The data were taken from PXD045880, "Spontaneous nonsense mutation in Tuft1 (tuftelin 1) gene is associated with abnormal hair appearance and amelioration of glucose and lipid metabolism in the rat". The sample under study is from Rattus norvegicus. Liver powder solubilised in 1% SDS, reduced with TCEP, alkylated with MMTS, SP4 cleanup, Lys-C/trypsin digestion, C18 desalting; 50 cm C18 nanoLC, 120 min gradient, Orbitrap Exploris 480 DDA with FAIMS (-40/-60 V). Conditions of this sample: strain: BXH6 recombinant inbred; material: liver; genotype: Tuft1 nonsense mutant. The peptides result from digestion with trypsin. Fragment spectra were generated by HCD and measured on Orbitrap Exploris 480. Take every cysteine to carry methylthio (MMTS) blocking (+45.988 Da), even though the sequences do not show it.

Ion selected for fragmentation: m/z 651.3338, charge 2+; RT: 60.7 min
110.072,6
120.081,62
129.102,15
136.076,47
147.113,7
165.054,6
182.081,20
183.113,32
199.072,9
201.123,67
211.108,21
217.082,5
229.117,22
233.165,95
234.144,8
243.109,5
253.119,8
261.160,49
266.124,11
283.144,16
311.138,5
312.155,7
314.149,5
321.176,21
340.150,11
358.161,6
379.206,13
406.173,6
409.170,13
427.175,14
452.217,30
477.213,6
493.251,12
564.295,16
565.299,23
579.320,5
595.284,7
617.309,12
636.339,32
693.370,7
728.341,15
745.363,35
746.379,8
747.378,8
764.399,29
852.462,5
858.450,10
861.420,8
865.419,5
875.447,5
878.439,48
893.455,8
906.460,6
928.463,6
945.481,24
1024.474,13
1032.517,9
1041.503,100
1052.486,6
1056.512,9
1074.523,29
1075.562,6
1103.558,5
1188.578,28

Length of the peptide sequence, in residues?
A total of 11 residues.

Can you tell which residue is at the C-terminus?
Lysine, i.e. K.

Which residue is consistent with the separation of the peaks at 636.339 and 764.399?
A gap of 128.060 fits glutamine (Q), residue mass 128.059.

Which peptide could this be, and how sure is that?
IFYNQAIMSSK [0.99]

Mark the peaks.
[(147.11, "y1"), (234.14, "y2"), (321.18, "y3"), (452.22, "y4"), (565.30, "y5"), (636.34, "y6"), (764.40, "y7"), (878.44, "y8"), (1041.50, "y9"), (1188.58, "y10"), (261.16, "b2"), (129.10, "y1-H2O"), (746.38, "y7-H2O"), (861.42, "y8-NH3"), (1024.47, "y9-NH3"), (233.17, "a2"), (243.11, "internal NQ"), (283.14, "internal FY-CO"), (311.14, "internal FY"), (406.17, "internal YNQ"), (477.21, "internal YNQA"), (120.08, "immonium F"), (136.08, "immonium Y")]

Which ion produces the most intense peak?
mz=1041.503; ion=y9; description=the last 9 residues (YNQAIMSSK), charge 1+

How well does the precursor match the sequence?
Error in ppm: +3.4 (calculated m/z 651.3316).

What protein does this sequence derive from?
Methylcrotonoyl-CoA carboxylase beta chain, mitochondrial (Mccc2, Q5XIT9), residues 194 to 204 (shared; other genes: 1).